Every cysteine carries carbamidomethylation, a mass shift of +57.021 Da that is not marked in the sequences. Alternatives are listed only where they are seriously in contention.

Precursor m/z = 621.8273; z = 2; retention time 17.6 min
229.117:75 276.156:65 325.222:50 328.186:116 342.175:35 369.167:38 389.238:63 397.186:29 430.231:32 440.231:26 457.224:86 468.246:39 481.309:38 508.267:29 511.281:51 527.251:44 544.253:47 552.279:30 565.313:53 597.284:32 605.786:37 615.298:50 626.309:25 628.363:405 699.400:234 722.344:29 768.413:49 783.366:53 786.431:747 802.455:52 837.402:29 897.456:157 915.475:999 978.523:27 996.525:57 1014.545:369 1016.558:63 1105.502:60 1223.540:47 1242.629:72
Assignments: 276.156 y2 +KE, 389.238 y3 +L, 628.363 y6 +PAA, 699.400 y7 +A, 786.431 y8 +S, 915.475 y9 +E, 1014.545 y10 +V, 229.117 b2 +DL, 328.186 b3 +V, 457.224 b4 +E, 544.253 b5 +S, 615.298 b6 +A, 768.413 y8-H2O, 897.456 y9-H2O, 996.525 y10-H2O, 597.284 b6-H2O, 481.309 internal PAALK
Best hit: DLVESAPAALKE - very high, 99%
Mods: none; Calculated mass: 1241.6503 Da; Error: -8.3 ppm; Share of listed intensity explained: 79%; Cleavages seen: 7 of 11

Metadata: The proteins underwent trypsin digestion. MS used: timsTOF Pro.